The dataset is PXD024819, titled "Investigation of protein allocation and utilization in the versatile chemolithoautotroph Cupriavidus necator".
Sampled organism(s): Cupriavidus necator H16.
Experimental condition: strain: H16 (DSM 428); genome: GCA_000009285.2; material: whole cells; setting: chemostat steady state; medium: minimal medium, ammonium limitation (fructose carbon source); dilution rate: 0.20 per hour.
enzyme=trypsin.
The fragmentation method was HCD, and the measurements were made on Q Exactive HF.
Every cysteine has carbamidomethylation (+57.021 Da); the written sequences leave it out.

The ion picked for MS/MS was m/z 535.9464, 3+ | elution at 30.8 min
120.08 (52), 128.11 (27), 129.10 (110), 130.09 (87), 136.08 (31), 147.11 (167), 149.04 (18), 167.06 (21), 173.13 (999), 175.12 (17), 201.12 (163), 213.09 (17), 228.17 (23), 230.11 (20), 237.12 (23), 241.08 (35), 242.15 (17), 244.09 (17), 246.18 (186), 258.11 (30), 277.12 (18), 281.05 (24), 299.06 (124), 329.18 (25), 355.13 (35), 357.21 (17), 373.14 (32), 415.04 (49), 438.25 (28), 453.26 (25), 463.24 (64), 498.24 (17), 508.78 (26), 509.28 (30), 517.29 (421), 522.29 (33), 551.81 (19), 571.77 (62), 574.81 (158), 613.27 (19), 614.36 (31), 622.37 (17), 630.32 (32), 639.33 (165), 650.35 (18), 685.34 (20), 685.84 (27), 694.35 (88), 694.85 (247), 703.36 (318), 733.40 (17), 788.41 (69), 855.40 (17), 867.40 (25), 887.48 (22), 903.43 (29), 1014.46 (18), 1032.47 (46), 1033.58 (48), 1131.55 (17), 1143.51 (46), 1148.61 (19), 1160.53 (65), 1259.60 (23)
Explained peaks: 120.08 is imm. F | 129.10 is y1-H2O | 130.09 is y1-NH3 | 147.11 is y1 | 173.13 is a2 | 201.12 is b2 | 228.17 is y2-H2O | 230.11 is int QE-CO | 242.15 is int LQ | 244.09 is int N[Deamidated]Q | 246.18 is y2 | 258.11 is int QE | 277.12 is int FE | 329.18 is b3 | 355.13 is int QEN[Deamidated]-H2O | 357.21 is y3-H2O | 373.14 is int QEN[Deamidated] | 453.26 is y7++ | 508.78 is y8-NH3++ | 509.28 is y8-NH3++ 13C | 517.29 is y8++ | 522.29 is y4 | 574.81 is y9++ | 630.32 is y10-H2O++ | 639.33 is y10++ | 650.35 is y5 | 694.35 is y11-H2O++ | 694.85 is y11-NH3++ | 703.36 is y11++ | 1033.58 is y8 | 1148.61 is y9
Best match: SLQEN[Deamidated]QRVQFEVK 0.99
Molecular formula: C69H112N20O24 | Monoisotopic mass: 1604.8158 Da | Precursor mass error: +1.0 ppm | Observed mass: 1604.817 Da